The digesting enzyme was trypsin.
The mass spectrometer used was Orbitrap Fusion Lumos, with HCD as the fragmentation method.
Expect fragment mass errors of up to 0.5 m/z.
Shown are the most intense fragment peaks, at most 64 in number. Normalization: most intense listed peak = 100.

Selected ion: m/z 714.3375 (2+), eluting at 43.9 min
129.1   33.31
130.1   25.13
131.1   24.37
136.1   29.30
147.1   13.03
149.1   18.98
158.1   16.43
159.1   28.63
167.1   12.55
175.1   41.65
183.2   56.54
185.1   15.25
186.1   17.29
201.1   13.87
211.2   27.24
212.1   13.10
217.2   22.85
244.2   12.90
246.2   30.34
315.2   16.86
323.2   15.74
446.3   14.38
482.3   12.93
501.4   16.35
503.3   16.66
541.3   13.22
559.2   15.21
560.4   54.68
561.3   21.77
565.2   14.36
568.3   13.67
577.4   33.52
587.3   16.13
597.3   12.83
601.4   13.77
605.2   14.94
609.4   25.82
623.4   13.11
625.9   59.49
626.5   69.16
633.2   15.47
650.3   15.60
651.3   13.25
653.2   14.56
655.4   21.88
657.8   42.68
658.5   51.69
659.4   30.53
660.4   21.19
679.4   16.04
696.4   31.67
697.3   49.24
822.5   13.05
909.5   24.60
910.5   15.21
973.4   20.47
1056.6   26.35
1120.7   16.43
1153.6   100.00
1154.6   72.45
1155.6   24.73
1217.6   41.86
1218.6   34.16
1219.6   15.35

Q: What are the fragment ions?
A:
175.1	y1 +R
565.2	y5
973.4	y9
1120.7	y10 +F
1217.6	y11 +P
609.4	y11^2
657.8	y12^2 +P
211.2	b2 +LP
158.1	y1-NH3
183.2	a2
136.1	imm. Y
1218.6	y11+i

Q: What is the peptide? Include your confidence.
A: LPPFGTSYGM[+15.9949]GER (confidence 99%)

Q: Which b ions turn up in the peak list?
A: b2.

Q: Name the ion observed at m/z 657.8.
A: m/z 657.8: y12^2, the last 12 residues (PPFGTSYGMGER), charge 2+.

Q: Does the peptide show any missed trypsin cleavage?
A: None present.